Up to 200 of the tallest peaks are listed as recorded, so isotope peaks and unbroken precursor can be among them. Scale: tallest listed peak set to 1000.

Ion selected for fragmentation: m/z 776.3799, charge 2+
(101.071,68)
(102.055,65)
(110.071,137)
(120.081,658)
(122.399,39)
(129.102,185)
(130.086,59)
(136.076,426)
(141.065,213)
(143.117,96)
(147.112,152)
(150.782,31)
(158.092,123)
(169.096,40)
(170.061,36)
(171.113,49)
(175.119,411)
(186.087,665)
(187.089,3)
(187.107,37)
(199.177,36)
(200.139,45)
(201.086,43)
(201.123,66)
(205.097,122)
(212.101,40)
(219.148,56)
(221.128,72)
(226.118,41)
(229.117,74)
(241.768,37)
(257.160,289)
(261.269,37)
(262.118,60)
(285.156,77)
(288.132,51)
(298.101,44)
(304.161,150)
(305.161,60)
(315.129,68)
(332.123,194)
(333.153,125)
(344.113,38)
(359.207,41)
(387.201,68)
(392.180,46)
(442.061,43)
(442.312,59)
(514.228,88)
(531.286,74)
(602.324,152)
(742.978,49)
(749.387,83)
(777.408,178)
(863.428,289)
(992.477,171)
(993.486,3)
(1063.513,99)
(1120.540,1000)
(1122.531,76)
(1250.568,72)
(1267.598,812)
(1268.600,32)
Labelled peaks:
  175.119 y1
  304.161 y2
  531.286 y4
  602.324 y5
  749.387 y6
  863.428 y7
  992.477 y8
  1063.513 y9
  1120.540 y10
  1267.598 y11
  186.087 b3
  285.156 b4
  1250.568 y11-NH3
  158.092 a3
  257.160 a4
  143.117 internal AV-CO
  171.113 internal AV
  201.086 internal AE
  205.097 internal FG
  262.118 internal NF
  315.129 internal AEN
  333.153 internal NFA
  102.055 immonium E
  120.081 immonium F
  187.089 b3 iso1
  993.486 y8 iso1
  1268.600 y11 iso1
Peptide matches: {"GGAVFGAENFANIER": 0.99}
Modified residues: none | Calculated mass: 1550.7478 Da | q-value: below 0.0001 | Residues the ladder does not order: G1-A3, N12-I13

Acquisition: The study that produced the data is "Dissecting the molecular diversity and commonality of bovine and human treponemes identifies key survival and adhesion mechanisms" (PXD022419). Recorded for this sample: material: cell pellet. Enzyme used for proteolysis: trypsin. MS/MS acquired on Q Exactive.